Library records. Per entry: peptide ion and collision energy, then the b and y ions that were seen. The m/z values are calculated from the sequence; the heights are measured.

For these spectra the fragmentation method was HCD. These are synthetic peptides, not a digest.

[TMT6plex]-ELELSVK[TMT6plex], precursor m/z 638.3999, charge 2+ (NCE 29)
359.213	96	b1
376.276	77	y1
472.297	54	b2
475.344	33	y2
562.376	68	y3
601.339	100	b3
675.460	94	y4
714.424	59	b4
801.456	42	b5
804.503	51	y5
900.524	40	b6
917.587	76	y6

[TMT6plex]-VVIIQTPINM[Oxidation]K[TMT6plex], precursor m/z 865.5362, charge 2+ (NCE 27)
329.239	93	b1
376.276	18	y1
424.249	2	y5(2+)
428.307	96	b2
474.773	2	y6(2+)
523.311	8	y2
541.391	100	b3
595.344	2	y8(2+)
637.354	14	y3
654.475	75	b4
701.420	2	y10(2+)
750.438	2	y4
782.534	64	b5
847.491	83	y5
883.581	72	b6
948.539	38	y6
1076.597	28	y7
1093.718	5	b8
1189.681	22	y8
1207.761	3	b9
1302.765	14	y9
1401.834	14	y10

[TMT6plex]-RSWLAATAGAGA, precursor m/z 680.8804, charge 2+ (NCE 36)
147.076	23	y2
218.114	7	y3
275.135	6	y4
346.172	3	y5
386.271	2	b1
447.220	3	y6
457.774	14	b6(2+)
508.298	39	b7(2+)
543.817	27	b8(2+)
572.327	100	b9(2+)
607.846	35	b10(2+)
636.357	22	b11(2+)
659.383	8	b3
772.467	6	b4
843.504	7	b5
914.541	10	b6
1015.589	6	b7
1086.626	6	b8
1143.647	8	b9
1214.684	2	b10

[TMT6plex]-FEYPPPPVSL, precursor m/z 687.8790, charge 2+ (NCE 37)
132.102	3	y1
219.134	7	y2
377.239	4	b1
415.255	2	y4
506.281	23	b2
512.308	8	y5
609.361	3	y6
669.345	100	b3
706.413	1	y7
766.397	9	b4
863.450	1	b5

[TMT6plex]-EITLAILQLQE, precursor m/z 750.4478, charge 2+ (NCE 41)
148.060	2	y1
276.119	4	y2
359.213	12	b1
472.297	12	b2
573.345	25	b3
686.429	44	b4
757.466	100	b5
870.550	38	b6
983.634	7	b7
1111.692	1	b8

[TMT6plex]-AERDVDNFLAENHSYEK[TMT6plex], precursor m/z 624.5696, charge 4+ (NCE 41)
293.679	4	b3(2+)
301.207	6	b1
351.193	45	b4(2+)
376.276	92	y1
400.727	5	b5(2+)
430.250	9	b2
458.240	100	b6(2+)
505.318	66	y2
515.262	72	b7(2+)
565.944	27	y12(3+)
588.796	95	b8(2+)
645.338	84	b9(2+)
668.382	72	y3
680.857	78	b10(2+)
701.378	5	b4
745.378	73	b11(2+)
755.414	96	y4
802.399	56	b12(2+)
892.473	6	y5
915.473	12	b6
1029.516	10	b7
1176.585	9	b8

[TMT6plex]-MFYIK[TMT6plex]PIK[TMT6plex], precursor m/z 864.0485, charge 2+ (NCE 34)
361.211	32	b1
376.276	55	y1
472.339	10	y4(2+)
489.360	5	y2
508.279	32	b2
528.881	8	y5(2+)
571.346	15	b5(2+)
586.413	100	y3
610.413	11	y6(2+)
671.342	40	b3
676.414	12	b7(2+)
683.947	23	y7(2+)
784.427	27	b4
943.670	43	y4
1056.755	17	y5
1141.684	48	b5
1219.818	14	y6
1351.821	11	b7
1366.886	18	y7